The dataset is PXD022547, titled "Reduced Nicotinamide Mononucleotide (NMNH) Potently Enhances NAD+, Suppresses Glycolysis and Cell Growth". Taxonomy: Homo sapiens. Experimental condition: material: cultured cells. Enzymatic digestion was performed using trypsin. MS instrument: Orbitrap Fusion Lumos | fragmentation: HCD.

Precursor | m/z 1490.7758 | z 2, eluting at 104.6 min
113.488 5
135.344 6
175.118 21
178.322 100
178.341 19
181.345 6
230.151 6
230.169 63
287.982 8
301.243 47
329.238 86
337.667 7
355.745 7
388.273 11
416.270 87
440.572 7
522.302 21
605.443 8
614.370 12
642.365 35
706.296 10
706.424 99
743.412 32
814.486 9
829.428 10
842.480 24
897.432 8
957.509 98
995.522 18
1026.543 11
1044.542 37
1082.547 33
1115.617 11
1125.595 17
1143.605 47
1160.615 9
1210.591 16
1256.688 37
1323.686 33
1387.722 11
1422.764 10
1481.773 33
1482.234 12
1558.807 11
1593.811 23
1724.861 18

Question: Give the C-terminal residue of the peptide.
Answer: R (arginine).

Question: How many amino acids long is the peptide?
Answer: The peptide is 26 residues long.

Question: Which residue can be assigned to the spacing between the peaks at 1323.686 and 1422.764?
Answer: Here the gap is 99.078, a match for valine (V) with its residue mass of 99.068.

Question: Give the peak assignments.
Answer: 175.118 = y1 +R | 522.302 = y4 +YLA | 706.424 = y6 +AI | 995.522 = y9 +SSD | 1082.547 = y10 +S | 1210.591 = y11 +Q | 1323.686 = y12 +L | 1422.764 = y13 +V | 1593.811 = y15 +GN | 1724.861 = y16 +M | 329.238 = b1 +(tmt)-V | 416.270 = b2 +S | 642.365 = b4 +PE | 743.412 = b5 +T | 842.480 = b6 +V | 957.509 = b7 +D | 1044.542 = b8 +S | 1143.605 = b9 +V | 1256.688 = b10 +I | 1387.722 = b11 +M | 1558.807 = b13 +GN | 1125.595 = b9-H2O | 301.243 = a1 | 388.273 = a2 | 614.370 = a4 | 814.486 = a6 | 1115.617 = a9 | 1481.773 = p-H2O++ | 230.169 = intact tag

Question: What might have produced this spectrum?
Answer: (tmt)-VSPETVDSVIMGNVLQSSSDAIYLAR, 99%

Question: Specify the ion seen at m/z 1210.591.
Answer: That's y11 at m/z 1210.591, in other words the last 11 residues (QSSSDAIYLAR), charge 1+.

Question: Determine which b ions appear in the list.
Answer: b1, b2, b4, b5, b6, b7, b8, b9, b10, b11 and b13.

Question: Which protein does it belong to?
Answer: 3-ketoacyl-CoA thiolase, mitochondrial (ACAA2, P42765), residues 46 to 71.

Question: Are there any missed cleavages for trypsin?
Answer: Zero missed sites.